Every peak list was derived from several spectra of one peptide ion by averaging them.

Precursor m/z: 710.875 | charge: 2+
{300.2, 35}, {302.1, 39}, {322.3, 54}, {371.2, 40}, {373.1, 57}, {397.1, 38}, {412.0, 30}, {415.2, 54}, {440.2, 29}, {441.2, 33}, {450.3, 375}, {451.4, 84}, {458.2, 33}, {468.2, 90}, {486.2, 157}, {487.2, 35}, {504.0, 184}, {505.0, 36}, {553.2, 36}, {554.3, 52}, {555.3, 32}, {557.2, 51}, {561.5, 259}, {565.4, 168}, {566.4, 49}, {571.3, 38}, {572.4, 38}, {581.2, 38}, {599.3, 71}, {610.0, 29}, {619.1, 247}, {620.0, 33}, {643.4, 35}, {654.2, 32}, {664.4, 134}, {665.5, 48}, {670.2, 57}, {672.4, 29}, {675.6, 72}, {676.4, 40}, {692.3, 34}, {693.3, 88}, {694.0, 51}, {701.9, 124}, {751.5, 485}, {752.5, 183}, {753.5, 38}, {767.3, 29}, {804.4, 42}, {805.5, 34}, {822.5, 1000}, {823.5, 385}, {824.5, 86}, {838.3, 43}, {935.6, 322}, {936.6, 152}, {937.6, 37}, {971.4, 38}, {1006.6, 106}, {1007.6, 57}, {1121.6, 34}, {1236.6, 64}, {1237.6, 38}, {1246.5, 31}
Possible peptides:
- ALDDAIASVDKFR [0.99]
Cleavages seen: 10 of 12
Protein match: Flagellin (fliC, P04949)
Location: 413-425
Species: Escherichia coli
Residues the ladder does not order: A1-L2, F12-R13
Labelled peaks:
{300.2, 35} <b3>, {302.1, 39} <?>, {322.3, 54} <y2>, {371.2, 40} <?>, {373.1, 57} <?>, {397.1, 38} <b4-H2O>, {412.0, 30} <?>, {415.2, 54} <b4>, {440.2, 29} <?>, {441.2, 33} <?>, {450.3, 375} <y3>, {451.4, 84} <y3 isotope>, {458.2, 33} <a5>, {468.2, 90} <b5-H2O>, {486.2, 157} <b5>, {487.2, 35} <b5 isotope>, {504.0, 184} <y9 2+>, {505.0, 36} <?>, {553.2, 36} <?>, {554.3, 52} <?>, {555.3, 32} <?>, {557.2, 51} <?>, {561.5, 259} <y10 2+>, {565.4, 168} <y4>, {566.4, 49} <y4 isotope>, {571.3, 38} <a6>, {572.4, 38} <?>, {581.2, 38} <?>, {599.3, 71} <b6>, {610.0, 29} <?>, {619.1, 247} <y11 2+>, {620.0, 33} <?>, {643.4, 35} <?>, {654.2, 32} <?>, {664.4, 134} <y5>, {665.5, 48} <y5 isotope>, {670.2, 57} <?>, {672.4, 29} <?>, {675.6, 72} <?>, {676.4, 40} <?>, {692.3, 34} <?>, {693.3, 88} <?>, {694.0, 51} <?>, {701.9, 124} <precursor-H2O 2+>, {751.5, 485} <y6>, {752.5, 183} <y6 isotope>, {753.5, 38} <?>, {767.3, 29} <?>, {804.4, 42} <y7-H2O>, {805.5, 34} <?>, {822.5, 1000} <y7>, {823.5, 385} <y7 isotope>, {824.5, 86} <?>, {838.3, 43} <?>, {935.6, 322} <y8>, {936.6, 152} <y8 isotope>, {937.6, 37} <?>, {971.4, 38} <b10>, {1006.6, 106} <y9>, {1007.6, 57} <y9 isotope>, {1121.6, 34} <y10>, {1236.6, 64} <y11>, {1237.6, 38} <y11 isotope>, {1246.5, 31} <?>

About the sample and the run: Source species: Escherichia coli. Dissociation method: CID. Fragment masses are of low resolution, good to about 0.5 m/z.